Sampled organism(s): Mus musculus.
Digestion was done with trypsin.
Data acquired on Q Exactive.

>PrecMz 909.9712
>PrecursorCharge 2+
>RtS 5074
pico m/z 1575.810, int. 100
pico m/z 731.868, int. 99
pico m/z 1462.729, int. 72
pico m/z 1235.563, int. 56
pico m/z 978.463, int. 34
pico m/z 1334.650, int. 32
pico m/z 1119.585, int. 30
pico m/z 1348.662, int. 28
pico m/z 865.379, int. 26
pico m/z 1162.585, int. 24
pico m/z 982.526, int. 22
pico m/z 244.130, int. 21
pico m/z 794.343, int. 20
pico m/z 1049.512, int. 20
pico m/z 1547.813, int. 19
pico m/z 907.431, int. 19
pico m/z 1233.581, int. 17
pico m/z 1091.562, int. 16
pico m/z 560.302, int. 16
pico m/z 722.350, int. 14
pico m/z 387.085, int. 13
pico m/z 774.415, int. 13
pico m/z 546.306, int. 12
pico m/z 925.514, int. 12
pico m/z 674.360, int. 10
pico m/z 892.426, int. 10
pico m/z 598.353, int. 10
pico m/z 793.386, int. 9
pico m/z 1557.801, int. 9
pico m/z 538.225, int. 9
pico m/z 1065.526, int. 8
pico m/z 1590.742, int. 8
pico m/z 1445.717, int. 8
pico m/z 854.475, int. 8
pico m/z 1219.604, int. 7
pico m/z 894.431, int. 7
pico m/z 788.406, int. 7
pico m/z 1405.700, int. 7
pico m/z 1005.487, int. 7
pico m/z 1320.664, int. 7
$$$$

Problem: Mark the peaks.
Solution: y3 +PGA (244.130), y9 (894.431), y14 (1334.650), y15 +A (1405.700), b6 (598.353), b9 +ANA (854.475), b10 +A (925.514), b11 +G (982.526), b12 +H (1119.585), b12++ (560.302), b14++ +LD (674.360), b15 +D (1462.729), b15++ (731.868), b16 +L (1575.810), b16++ (788.406), b15-NH3 (1445.717), b16-H2O (1557.801), a16 (1547.813)

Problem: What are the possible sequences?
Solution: KVADALANAAGHLDDLPGA (confidence 99%)